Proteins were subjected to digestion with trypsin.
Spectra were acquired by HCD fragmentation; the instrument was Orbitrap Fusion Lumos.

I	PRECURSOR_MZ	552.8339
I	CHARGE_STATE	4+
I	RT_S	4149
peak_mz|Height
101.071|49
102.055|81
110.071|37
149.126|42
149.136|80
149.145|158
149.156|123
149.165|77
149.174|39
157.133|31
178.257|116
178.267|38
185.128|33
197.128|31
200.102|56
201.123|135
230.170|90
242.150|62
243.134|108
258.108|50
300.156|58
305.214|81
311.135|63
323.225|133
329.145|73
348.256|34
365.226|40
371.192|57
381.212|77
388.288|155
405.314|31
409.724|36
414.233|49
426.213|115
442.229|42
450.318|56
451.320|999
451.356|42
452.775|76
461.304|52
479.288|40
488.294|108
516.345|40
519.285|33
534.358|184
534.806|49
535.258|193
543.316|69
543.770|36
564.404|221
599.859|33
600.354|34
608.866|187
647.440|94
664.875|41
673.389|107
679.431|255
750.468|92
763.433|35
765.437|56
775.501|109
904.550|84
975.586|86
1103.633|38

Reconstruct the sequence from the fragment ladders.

The precursor's neutral mass is 2207.306 Da, given m/z 552.8339 and charge 4+.

For the y series, read from the C-terminus and start from water plus a proton (19.018):
y1 451.320: +432.302 = K(+304.21)
y2 564.404: +113.084 = L/I
y3 679.431: +115.027 = D
y4 750.468: +71.037 = A
Going from the last y ion to the whole peptide (MH+): 1457.85 = a gap of unknown composition

For the b series, read from the N-terminus and start from a proton (1.007):
b2 534.358: +533.351 = possibly K(+304.21) + T (order not shown)
b3 647.440: +113.082 = L/I
b4 775.501: +128.061 = Q
b5 904.550: +129.049 = E
b6 975.586: +71.036 = A
b7 1103.633: +128.047 = Q

The complement of y 750.468 lies 355.22 from b 1103.633: a gap of unknown composition

From these steps alone: <gap 533.351>LQEAQ<gap 355.22>ADLK[+304.2071]. Each L may be isoleucine.

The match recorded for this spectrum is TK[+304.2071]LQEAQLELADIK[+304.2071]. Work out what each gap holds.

- TK[+304.2071]: calculated 533.350, observed 533.351
- LEL: calculated 355.211, observed 355.22
Its calculated mass is 2207.302 Da, and the precursor gives 2207.306.

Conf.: 99%
Ion assignments:
- y1+, 451.32
- y2+, 564.40
- y3+, 679.43
- y4+, 750.47
- b2+, 534.36
- b3+, 647.44
- b4+, 775.50
- b5+, 904.55
- b5++, 452.78
- b6+, 975.59
- b6++, 488.29
- b7+, 1103.63
- b8++, 608.87
- b9++, 673.39
- b2-H2O+, 516.35
- b6-H2O++, 479.29
- b7-H2O++, 543.32
- b8-H2O++, 599.86
- b8-NH3++, 600.35
- b9-NH3++, 664.88
- internal-LA-CO, 157.13
- internal-LA, 185.13
- internal-AQ, 200.10
- internal-LQ, 242.15
- internal-LE, 243.13
- internal-QE, 258.11
- internal-LAD, 300.16
- internal-QEA-H2O, 311.14
- internal-QEA, 329.15
- internal-LQE, 371.19
- internal-LQEA, 442.23
- imm Q, 101.07
- imm E, 102.06
- whole tag, 305.21